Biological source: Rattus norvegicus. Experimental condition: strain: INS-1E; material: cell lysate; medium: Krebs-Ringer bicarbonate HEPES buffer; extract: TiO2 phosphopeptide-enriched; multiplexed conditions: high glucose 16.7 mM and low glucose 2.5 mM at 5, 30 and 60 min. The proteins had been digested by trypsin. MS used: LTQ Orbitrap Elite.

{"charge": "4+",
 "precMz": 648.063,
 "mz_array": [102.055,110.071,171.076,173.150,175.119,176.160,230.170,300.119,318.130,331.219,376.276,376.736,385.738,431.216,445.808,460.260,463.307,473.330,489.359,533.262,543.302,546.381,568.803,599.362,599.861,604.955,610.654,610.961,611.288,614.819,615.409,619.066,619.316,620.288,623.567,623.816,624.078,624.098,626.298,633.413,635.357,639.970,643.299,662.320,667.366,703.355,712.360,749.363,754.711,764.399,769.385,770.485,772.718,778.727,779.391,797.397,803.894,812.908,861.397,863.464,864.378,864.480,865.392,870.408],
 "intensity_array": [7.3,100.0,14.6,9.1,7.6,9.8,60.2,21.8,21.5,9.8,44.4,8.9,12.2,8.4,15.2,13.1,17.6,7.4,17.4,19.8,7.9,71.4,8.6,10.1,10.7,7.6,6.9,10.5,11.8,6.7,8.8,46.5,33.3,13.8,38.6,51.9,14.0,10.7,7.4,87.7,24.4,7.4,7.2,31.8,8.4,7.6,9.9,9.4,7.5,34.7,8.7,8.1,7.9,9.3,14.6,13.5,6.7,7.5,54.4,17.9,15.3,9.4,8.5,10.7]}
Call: (tmt)-TESDSDSDK(tmt)NS(ph)DHSGLK(tmt) [65%] or (tmt)-TESDSDS(ph)DK(tmt)NSDHSGLK(tmt) [30%]
Precursor neutral mass: 2588.223 Da
Fragment annotation (first sequence): {"imm E": 102.055, "imm H": 110.071, "cleaved tag": 230.170, "b1": 331.219, "y1": 376.276, "y5-18^2": 376.736, "y5^2": 385.738, "b2": 460.260, "y2": 489.359, "y3": 546.381, "y4-18": 615.409, "precursor-98^4": 623.567, "precursor-98^4 isotope": 623.816, "y4": 633.413, "y13^3": 643.299, "b4": 662.320, "b9-18^2": 703.355, "b9^2": 712.360, "b5": 749.363, "b10^2": 769.385, "y5": 770.485, "b11-98^2": 803.894, "b12-98^2": 861.397, "b6": 864.378}